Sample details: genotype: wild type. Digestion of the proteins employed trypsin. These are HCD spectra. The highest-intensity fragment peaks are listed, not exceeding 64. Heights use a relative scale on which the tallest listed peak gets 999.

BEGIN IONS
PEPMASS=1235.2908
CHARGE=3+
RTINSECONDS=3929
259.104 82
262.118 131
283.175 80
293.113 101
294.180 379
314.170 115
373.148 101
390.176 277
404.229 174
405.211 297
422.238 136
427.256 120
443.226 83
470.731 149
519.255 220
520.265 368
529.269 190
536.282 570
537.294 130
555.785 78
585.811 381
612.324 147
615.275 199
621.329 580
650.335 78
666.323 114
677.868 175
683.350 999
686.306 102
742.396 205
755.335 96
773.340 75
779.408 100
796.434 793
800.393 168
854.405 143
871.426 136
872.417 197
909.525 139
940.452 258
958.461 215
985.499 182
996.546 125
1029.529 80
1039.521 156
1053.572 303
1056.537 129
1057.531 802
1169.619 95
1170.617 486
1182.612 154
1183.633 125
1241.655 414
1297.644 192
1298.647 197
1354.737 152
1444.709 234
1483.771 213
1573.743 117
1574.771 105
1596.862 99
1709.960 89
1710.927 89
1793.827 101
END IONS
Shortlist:
1) [+57.0215]-KPPTFGDASVIALELLNSGYEFDEGSIIFNQFK - fair, 70%
Observed mass: 3702.851 Da
Annotated peaks: 294.180 -> y2 | 422.238 -> y3 | 536.282 -> y4 | 683.350 -> y5 | 796.434 -> y6 | 909.525 -> y7 | 996.546 -> y8 | 1053.572 -> y9 | 1182.612 -> y10 | 1297.644 -> y11 | 1444.709 -> y12 | 1573.743 -> y13 | 1793.827 -> y15 | 283.175 -> b2 | 800.393 -> b7 | 871.426 -> b8 | 958.461 -> b9 | 1057.531 -> b10 | 529.269 -> b10 2+ | 1170.617 -> b11 | 585.811 -> b11 2+ | 1241.655 -> b12 | 621.329 -> b12 2+ | 1354.737 -> b13 | 677.868 -> b13 2+ | 1483.771 -> b14 | 742.396 -> b14 2+ | 1596.862 -> b15 | 1709.960 -> b16 | 404.229 -> y3-H2O | 405.211 -> y3-NH3 | 519.255 -> y4-NH3 | 666.323 -> y5-NH3 | 779.408 -> y6-NH3 | 854.405 -> b8-NH3 | 940.452 -> b9-H2O | 470.731 -> b9-H2O 2+ | 1039.521 -> b10-H2O | 520.265 -> b10-H2O 2+ | 612.324 -> b12-H2O 2+ | 1029.529 -> a10 | 259.104 -> internal-NSG | 262.118 -> internal-FN | 293.113 -> internal-YE | 314.170 -> internal-ALE | 390.176 -> internal-FNQ | 427.256 -> internal-IALE | 443.226 -> internal-PPTF | 615.275 -> internal-PPTFGD | 1298.647 -> y11 iso1